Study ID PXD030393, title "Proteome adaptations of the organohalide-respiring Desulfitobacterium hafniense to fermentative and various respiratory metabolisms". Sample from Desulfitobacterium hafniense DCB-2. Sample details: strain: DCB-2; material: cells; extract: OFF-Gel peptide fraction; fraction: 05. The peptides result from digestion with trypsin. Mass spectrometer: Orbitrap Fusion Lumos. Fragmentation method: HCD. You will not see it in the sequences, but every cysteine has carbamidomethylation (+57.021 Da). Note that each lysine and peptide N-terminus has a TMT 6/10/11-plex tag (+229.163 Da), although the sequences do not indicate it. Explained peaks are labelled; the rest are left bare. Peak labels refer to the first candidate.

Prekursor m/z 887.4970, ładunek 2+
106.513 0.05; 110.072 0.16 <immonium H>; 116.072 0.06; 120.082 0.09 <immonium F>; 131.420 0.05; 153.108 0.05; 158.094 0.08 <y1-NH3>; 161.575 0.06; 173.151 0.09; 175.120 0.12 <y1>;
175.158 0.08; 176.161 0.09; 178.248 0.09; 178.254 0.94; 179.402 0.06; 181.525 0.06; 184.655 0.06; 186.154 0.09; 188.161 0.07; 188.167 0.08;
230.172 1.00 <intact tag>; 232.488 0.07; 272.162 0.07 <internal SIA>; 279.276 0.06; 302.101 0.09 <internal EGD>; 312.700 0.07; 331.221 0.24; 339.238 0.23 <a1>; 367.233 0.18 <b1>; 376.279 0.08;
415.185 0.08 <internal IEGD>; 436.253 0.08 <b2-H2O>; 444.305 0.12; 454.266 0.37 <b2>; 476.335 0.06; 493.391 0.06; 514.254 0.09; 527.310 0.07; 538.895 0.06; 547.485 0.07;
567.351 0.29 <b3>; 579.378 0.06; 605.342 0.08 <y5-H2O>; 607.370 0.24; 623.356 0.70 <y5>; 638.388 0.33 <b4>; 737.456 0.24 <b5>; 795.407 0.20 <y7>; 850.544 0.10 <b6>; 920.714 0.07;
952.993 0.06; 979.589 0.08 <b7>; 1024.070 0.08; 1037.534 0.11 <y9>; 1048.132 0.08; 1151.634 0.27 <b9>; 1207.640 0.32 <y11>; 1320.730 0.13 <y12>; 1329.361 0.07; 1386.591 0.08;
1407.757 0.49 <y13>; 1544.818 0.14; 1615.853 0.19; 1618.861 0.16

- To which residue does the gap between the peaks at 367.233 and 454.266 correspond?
  With a residue mass of 87.032, serine (S) matches the gap of 87.033.

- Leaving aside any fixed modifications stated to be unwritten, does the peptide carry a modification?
  Nope.

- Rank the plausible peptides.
  HSIAVIEGDIFTSR
Match confidence: 0.99

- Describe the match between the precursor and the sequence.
  The mass error is +9.6 ppm, as the calculated m/z is 887.4885.